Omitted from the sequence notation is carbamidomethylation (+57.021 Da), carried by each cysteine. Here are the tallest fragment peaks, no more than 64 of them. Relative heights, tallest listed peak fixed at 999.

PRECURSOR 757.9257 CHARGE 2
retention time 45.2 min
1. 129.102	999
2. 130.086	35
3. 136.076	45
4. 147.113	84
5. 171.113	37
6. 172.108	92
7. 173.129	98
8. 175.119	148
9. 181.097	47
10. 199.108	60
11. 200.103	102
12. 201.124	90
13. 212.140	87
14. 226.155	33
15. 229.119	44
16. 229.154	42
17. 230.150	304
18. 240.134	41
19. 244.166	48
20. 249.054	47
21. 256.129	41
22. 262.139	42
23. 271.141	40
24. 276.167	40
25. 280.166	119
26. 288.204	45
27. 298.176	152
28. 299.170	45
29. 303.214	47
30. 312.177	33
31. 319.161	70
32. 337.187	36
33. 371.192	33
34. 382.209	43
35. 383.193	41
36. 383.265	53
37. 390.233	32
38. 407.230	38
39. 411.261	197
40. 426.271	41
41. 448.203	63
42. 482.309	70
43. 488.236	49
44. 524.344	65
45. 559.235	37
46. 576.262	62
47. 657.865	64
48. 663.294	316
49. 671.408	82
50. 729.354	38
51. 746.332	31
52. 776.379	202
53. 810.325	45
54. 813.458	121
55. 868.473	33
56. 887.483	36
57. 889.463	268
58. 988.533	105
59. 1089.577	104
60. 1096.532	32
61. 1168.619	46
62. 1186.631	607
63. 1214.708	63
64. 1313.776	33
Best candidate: VTKPTVIISQEGDK (99%)
Modified residues: none | Molecular formula: C66H115N17O23 | Calculated mass: 1513.8352 Da | Share of listed intensity explained: 62% | Bonds covered: 12 of 13 | Precursor neutral mass: 1513.837 Da | Stretches of unproven order: V1-T2
Ion assignments:
129.102 y1-H2O
130.086 y1-NH3
147.113 y1
173.129 a2
201.124 b2
262.139 y2
280.166 internal PTV-H2O
298.176 internal PTV
319.161 y3
411.261 internal PTVI
426.271 b4
448.203 y4
524.344 internal PTVII
559.235 y5-NH3
576.262 y5
657.865 y12++
663.294 y6
776.379 y7
889.463 y8
988.533 y9
1089.577 y10
1168.619 y11-H2O
1186.631 y11

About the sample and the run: Species: Homo sapiens. Experimental condition: clinical group: histologically normal; time: fetal; material: brain; extract: basic reversed-phase peptide fractionation; method: basic reversed-phase fractionation, LTQ Orbitrap Elite; fraction: 05. Fragmentation = HCD.